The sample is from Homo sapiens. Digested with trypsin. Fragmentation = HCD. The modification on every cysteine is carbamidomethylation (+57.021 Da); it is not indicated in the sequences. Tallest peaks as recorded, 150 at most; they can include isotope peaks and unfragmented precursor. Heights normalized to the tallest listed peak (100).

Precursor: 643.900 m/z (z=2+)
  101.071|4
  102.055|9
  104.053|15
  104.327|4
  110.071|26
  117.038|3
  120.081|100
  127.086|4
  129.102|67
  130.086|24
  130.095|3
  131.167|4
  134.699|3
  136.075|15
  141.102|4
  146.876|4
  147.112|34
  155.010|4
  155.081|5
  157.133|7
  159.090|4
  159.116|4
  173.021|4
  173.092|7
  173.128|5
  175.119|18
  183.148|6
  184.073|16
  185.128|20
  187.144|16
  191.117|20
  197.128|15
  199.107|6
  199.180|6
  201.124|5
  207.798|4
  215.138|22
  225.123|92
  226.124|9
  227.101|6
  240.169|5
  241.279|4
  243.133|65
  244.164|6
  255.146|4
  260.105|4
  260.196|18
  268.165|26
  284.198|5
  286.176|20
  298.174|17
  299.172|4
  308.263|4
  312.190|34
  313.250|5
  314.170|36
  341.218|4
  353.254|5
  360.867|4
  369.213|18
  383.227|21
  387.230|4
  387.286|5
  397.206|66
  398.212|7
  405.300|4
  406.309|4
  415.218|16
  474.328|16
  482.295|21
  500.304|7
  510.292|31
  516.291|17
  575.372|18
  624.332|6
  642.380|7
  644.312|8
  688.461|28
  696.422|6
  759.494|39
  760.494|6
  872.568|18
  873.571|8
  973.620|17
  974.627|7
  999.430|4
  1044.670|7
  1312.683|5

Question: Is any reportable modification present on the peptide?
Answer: Yes - acetylation on the N-terminus.

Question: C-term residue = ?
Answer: K (lysine).

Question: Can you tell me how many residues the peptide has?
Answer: Its length is 12 residues.

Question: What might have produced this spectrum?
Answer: (+42.01)-SIATLAITTLLK
Confidence: 99%
Next best: none

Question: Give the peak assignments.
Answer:
225.123 b2-H2O
129.102 y1-H2O
397.206 b4-H2O
243.133 b2
759.494 y7
314.170 b3
147.112 y1
510.292 b5-H2O
688.461 y6
130.086 y1-NH3
215.138 a2
286.176 a3
185.128 IA internal
575.372 y5
872.568 y8
260.196 y2
973.620 y9
415.218 b4
474.328 y4
226.124 b2-H2O iso1
102.055 a1
873.571 y8 iso1
1044.670 y10
398.212 b4-H2O iso1
974.627 y9 iso1
157.133 IA-CO internal
173.092 AT internal
760.494 y7 iso1
155.081 AT-H2O internal

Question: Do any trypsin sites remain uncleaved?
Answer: The peptide contains none.

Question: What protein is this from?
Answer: Coatomer subunit gamma-2 (COPG2, Q9UBF2), residues 339 to 350; it is shared, with other genes numbering 1.